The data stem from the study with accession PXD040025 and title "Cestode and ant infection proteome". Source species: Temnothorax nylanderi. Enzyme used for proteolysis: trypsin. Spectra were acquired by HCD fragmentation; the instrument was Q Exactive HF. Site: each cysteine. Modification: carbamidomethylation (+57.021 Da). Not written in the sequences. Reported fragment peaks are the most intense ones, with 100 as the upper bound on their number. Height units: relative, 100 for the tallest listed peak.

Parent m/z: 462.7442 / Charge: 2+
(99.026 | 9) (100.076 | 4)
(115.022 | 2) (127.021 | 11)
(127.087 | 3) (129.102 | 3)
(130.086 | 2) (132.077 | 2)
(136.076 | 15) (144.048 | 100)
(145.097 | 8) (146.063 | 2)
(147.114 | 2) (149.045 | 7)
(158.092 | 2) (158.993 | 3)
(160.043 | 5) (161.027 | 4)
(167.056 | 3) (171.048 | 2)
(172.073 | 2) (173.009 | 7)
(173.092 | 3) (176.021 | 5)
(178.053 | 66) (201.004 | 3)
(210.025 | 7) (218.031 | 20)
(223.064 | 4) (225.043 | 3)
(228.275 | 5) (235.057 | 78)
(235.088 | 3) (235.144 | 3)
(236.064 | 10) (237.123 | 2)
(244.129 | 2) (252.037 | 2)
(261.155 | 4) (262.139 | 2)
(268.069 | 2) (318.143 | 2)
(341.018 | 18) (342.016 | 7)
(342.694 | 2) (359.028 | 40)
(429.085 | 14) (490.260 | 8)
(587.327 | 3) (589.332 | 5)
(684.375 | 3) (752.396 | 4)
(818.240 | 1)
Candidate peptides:
* ATYVTQNK - likely, 80%
Annotated peaks:
136.08: imm. Y
490.26: y4
145.10: a2
589.33: y5
752.40: y6
261.16: y2
173.09: b2
129.10: y1-H2O
244.13: y2-NH3
237.12: y4-NH3^2+
147.11: y1
130.09: y1-NH3
318.14: b3-H2O